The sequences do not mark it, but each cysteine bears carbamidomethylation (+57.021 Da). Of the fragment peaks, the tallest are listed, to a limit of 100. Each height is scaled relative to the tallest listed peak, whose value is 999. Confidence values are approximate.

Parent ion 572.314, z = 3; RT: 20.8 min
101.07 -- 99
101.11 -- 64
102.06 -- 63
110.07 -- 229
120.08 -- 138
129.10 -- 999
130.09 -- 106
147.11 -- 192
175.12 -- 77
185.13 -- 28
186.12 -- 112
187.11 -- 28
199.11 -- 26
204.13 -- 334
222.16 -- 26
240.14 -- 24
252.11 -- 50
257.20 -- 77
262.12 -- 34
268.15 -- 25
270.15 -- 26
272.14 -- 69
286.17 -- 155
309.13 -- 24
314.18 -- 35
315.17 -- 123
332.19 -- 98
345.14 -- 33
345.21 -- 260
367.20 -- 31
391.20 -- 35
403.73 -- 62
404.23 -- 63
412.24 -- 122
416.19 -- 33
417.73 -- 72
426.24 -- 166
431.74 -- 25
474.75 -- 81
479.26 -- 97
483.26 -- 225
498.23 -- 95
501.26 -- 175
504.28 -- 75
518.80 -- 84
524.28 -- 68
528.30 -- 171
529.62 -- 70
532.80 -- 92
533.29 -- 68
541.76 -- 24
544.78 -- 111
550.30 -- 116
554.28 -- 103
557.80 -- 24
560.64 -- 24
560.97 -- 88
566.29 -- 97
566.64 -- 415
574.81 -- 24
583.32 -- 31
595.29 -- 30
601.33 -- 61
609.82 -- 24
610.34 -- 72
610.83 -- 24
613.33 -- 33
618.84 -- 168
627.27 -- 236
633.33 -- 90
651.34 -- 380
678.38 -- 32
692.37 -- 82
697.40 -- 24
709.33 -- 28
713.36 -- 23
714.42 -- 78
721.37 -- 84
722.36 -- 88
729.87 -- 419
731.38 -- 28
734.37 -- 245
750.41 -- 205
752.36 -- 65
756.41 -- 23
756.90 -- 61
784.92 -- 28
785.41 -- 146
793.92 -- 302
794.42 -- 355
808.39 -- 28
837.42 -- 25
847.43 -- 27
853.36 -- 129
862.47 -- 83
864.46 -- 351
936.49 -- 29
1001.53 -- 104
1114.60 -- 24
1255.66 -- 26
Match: KKSEQLHNVTAFQGK
How sure: 99%
Modified residues: none; Molecular formula: C75H123N23O23; Calculated mass: 1713.9162 Da; Matched intensity: 68%; Protein: Deubiquitinating protein VCPIP1 (VCPIP1, Q96JH7); Position in protein: 1014-1028; Residues whose order the peaks leave open: S3-Q5
Labelled peaks: 101.07 [imm Q] | 101.11 [a1] | 102.06 [imm E] | 110.07 [imm H] | 120.08 [imm F] | 129.10 [b2(2+)] | 130.09 [y1-NH3] | 147.11 [y1] | 186.12 [y2-H2O] | 187.11 [y2-NH3] | 204.13 [y2] | 240.14 [y4(2+)] | 252.11 [internal-HN] | 257.20 [b2] | 314.18 [y3-H2O] | 315.17 [y3-NH3] | 332.19 [y3] | 345.14 [internal-SEQ] | 367.20 [y7-NH3(2+)] | 417.73 [b7-NH3(2+)] | 426.24 [b7(2+)] | 474.75 [b8-NH3(2+)] | 479.26 [y4] | 483.26 [b8(2+)] | 501.26 [y9(2+)] | 524.28 [b9-NH3(2+)] | 529.62 [y14(3+)] | 532.80 [b9(2+)] | 550.30 [y5] | 557.80 [y10(2+)] | 566.64 [precursor-NH3(3+)] | 574.81 [b10-NH3(2+)] | 583.32 [b10(2+)] | 601.33 [b5] | 618.84 [b11(2+)] | 633.33 [y6-H2O] | 651.34 [y6] | 692.37 [b12(2+)] | 714.42 [b6] | 721.37 [y13-NH3(2+)] | 729.87 [y13(2+)] | 750.41 [y7] | 784.92 [b14(2+)] | 785.41 [y14-NH3(2+)] | 793.92 [y14(2+)] | 794.42 [y14(2+) iso1] | 847.43 [y8-NH3] | 864.46 [y8] | 1114.60 [y10]

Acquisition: The biological source of the sample is Homo sapiens. Sample conditions: extract: whole proteome; method: triplex SILAC (light/medium/heavy), basic reversed-phase fractionation, Q Exactive; silac mix: light DMSO, medium lenalidomide 1 uM, heavy lenalidomide 10 uM; fraction: 02. Proteolysis was carried out with trypsin. These are HCD spectra.